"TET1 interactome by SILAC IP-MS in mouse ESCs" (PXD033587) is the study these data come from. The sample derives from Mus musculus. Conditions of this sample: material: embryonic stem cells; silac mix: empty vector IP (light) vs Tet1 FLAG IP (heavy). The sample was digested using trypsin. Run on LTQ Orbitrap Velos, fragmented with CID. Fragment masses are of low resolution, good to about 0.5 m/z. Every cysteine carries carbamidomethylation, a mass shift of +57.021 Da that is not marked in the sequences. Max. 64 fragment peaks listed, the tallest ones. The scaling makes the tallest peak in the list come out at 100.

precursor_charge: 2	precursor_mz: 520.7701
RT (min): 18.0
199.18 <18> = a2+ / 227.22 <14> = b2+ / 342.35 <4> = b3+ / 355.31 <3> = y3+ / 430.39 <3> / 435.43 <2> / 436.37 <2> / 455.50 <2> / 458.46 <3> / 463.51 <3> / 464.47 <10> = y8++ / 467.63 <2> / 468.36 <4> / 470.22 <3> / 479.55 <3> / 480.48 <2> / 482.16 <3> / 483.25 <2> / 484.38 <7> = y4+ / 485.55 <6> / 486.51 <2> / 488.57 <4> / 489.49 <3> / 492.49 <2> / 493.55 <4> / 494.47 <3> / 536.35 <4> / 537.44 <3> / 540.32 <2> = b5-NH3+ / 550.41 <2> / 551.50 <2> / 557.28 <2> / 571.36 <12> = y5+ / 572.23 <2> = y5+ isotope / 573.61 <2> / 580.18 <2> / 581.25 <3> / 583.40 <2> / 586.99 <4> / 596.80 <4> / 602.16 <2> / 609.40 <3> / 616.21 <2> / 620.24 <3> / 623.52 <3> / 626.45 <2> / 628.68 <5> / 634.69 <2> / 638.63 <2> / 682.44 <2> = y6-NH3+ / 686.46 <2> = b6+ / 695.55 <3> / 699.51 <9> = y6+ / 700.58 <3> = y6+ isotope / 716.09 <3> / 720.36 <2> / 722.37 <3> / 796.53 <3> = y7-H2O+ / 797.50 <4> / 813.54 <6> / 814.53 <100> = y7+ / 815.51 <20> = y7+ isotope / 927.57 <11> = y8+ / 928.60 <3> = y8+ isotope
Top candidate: ILDQSEAEK(+8.01), probability 99%
Formula: C37[13C]6H73N9[15N]2O18
Intensity explained: 63%
Protein match: Major vault protein (Mvp, Q9EQK5)
Position in protein: 693-701
Order taken from the database: A7-K9